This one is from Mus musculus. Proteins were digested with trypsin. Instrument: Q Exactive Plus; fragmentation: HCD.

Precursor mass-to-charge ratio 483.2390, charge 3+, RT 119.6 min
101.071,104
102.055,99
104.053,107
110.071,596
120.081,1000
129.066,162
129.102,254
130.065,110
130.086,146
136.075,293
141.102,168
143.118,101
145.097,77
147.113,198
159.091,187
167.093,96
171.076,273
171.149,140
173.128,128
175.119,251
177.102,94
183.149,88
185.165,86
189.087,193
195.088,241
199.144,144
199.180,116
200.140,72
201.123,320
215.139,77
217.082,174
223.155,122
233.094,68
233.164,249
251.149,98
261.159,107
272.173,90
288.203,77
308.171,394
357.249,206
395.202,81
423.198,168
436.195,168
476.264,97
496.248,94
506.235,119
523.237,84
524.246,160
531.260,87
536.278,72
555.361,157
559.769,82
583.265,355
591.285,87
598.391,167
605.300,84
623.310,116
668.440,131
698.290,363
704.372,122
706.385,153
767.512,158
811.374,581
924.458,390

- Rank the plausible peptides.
  TDLGHILDFTC(cam)R
Confidence: 99%

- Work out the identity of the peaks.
  175.119: y1, 436.195: y3, 583.265: y4, 698.290: y5, 811.374: y6, 924.458: y7, 531.260: y8(2+), 559.769: y9(2+), 217.082: b2, 524.246: b5, 506.235: b5-H2O, 189.087: a2, 496.248: a5, 308.171: int. LGH, 423.198: int. DLGH, 110.071: immonium H, 120.081: immonium F

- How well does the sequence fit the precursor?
  Since the calculated m/z is 483.2381, the error works out to +1.8 ppm.

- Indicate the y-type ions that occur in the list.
  y1, y3, y4, y5, y6, y7, y8 and y9.